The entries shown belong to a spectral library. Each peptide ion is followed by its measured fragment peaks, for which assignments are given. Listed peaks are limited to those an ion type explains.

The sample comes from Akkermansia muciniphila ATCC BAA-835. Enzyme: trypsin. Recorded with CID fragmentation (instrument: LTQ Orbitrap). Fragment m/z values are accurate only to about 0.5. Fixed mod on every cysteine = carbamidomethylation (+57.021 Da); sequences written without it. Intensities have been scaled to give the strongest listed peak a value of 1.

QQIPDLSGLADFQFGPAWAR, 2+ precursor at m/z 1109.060
[432.25, 0.12] (y3+)
[583.14, 0.11] (y5-NH3+)
[657.28, 0.39] (y6+)
[804.47, 0.25] (y7+)
[915.46, 0.15] (y17-H2O++ or y8-NH3+)
[924.37, 0.69] (y17++ or a9+)
[932.53, 0.15] (y8+)
[935.42, 0.14] (b9-NH3+)
[981.10, 0.32] (y18++)
[1023.27, 0.12] (b10+)
[1079.56, 0.47] (y9+)
[1080.57, 0.19] (y9+ isotope)
[1100.25, 1.00] (prec-H2O++)
[1120.27, 0.21] (b11-H2O+)
[1138.45, 0.23] (b11+)
[1194.34, 0.22] (y10+)
[1265.41, 0.35] (y11+)
[1268.43, 0.08] (b12-NH3+)
[1435.52, 0.28] (y13+)
[1436.63, 0.29] (y13+ isotope)
[1522.54, 0.43] (y14+)
[1523.59, 0.27] (y14+ isotope)
[1560.74, 0.18] (b14+)
[1635.49, 0.33] (y15+)
[1636.62, 0.12] (y15+ isotope)
[1830.73, 0.08] (y17-NH3+)
[1847.68, 0.71] (y17+)
[1848.69, 0.60] (y17+ isotope)
Confidence: 99%

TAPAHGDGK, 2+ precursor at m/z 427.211
[145.04, 0.05] (a2+)
[204.16, 0.08] (y2+)
[332.27, 0.06] (y7-H2O++)
[341.26, 1.00] (b4+ or y7++)
[418.21, 0.05] (prec-H2O++)
[478.19, 0.06] (b5+)
[513.18, 0.02] (y5+)
[650.17, 0.19] (b7+)
[681.36, 0.40] (y7+)
Confidence: 99%